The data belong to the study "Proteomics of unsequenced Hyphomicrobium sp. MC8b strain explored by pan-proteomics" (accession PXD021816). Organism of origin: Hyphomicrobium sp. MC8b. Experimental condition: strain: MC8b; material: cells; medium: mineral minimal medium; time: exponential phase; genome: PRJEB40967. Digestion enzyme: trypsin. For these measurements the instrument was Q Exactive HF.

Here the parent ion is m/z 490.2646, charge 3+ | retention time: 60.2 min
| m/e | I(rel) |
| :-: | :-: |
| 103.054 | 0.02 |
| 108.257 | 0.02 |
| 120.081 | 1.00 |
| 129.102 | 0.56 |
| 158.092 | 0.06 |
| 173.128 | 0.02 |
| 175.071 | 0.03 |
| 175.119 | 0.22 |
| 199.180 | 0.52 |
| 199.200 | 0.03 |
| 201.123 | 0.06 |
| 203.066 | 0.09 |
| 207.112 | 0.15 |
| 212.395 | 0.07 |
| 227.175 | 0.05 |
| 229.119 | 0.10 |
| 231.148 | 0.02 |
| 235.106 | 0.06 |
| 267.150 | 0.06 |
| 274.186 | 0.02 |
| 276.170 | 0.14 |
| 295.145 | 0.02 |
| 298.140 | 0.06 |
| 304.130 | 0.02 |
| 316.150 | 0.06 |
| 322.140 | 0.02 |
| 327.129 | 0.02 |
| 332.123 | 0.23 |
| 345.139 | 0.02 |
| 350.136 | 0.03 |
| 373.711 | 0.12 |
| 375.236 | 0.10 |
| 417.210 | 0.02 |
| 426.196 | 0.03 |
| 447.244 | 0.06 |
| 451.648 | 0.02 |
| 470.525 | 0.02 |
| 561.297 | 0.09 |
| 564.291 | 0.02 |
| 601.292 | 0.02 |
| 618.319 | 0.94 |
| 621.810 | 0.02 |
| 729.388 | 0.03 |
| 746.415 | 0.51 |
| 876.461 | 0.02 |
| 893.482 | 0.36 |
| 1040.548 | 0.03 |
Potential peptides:
#1 LLDSFFKGGETVR | 99%
PTMs: none
Chemical formula: C67H105N17O20
Monoisotopic mass: 1467.7722 Da
Precursor error: -0.1 ppm
Intensity explained: 86%
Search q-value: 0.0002
Precursor neutral mass: 1467.772 Da
Fragment annotation: 120.081 is Imm-F | 618.319 is y6 | 199.180 is a2 | 746.415 is y7 | 893.482 is y8 | 332.123 is internal DSF-H2O | 175.119 is y1 | 207.112 is internal SF-CO | 276.170 is internal FK | 373.711 is y7++ | 375.236 is y3 | 229.119 is internal LD | 203.066 is internal DS | 561.297 is y5 | 298.140 is internal LDS-H2O | 235.106 is internal SF | 267.150 is internal FF-CO | 201.123 is internal TV | 316.150 is internal LDS | 158.092 is y1-NH3 | 447.244 is y8++ | 227.175 is b2 | 175.071 is internal DS-CO | 350.136 is internal DSF | 1040.548 is y9 | 729.388 is y7-NH3 | 274.186 is y2 | 876.461 is y8-NH3 | 621.810 is y11++ | 601.292 is y6-NH3 | 345.139 is internal GGET | 295.145 is internal FF | 564.291 is y10++ | 173.128 is internal TV-CO